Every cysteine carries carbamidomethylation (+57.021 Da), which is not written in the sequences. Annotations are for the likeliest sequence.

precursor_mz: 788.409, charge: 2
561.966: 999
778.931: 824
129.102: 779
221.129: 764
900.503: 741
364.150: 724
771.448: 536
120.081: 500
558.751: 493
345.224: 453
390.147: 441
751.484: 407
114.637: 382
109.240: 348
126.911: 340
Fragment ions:
  345.224 y3+ +GLR
  771.448 y7+
  900.503 y8+ +E
  364.150 b3+ +TFD
  221.129 a2+
  120.081 F immonium
Assignment: TFDAQLEGQIQGLR
Confidence in the match: 0.90
Mods: none; Formula: C68H110N20O23; Calculated monoisotopic mass: 1574.8053 Da; Share of listed intensity explained: 43%

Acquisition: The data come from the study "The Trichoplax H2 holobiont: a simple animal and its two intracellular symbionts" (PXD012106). Taxonomy: Trichoplax sp. H2. Experimental condition: material: whole animals. Digested with trypsin. Acquisition: HCD on Q Exactive.